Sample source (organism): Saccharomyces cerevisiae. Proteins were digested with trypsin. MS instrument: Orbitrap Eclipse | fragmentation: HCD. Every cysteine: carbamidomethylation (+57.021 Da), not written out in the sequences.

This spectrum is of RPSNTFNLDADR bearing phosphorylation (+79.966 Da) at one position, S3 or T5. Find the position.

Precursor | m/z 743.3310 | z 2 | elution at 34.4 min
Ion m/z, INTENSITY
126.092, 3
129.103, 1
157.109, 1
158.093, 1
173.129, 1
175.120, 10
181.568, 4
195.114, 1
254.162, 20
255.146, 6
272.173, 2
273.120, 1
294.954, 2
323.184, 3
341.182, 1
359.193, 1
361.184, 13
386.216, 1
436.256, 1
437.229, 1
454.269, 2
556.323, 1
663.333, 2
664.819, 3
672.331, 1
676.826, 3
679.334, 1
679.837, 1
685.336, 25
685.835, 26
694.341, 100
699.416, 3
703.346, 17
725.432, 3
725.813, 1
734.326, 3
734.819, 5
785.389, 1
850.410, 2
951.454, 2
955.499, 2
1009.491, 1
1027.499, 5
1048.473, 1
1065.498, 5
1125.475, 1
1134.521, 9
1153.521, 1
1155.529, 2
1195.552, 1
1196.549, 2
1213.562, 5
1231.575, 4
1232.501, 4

Site assignment: S3 (RPS(ph)NTFNLDADR). The ion evidence from y8 at 951.454 and y9 at 1065.498 matches a modified S3 and not a modification on T5.

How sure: 0.99
Fragment annotation:
  694.341 precursor-H3PO4^2+
  685.336 b6-H3PO4
  254.162 b2
  703.346 y6
  361.184 y3
  175.120 y1
  1134.521 y10-H3PO4
  1027.499 b9-H3PO4
  1213.562 b11-H3PO4
  734.819 precursor-NH3^2+
  1065.498 y9
  1232.501 y10
  1231.575 y11-H3PO4
  323.184 b3-H3PO4
  734.326 precursor-H2O^2+
  951.454 y8
  850.410 y7
  1125.475 b9
  1048.473 y9-NH3
  157.109 y1-H2O
  273.120 y2-NH3
  437.229 b4-H3PO4
  158.093 y1-NH3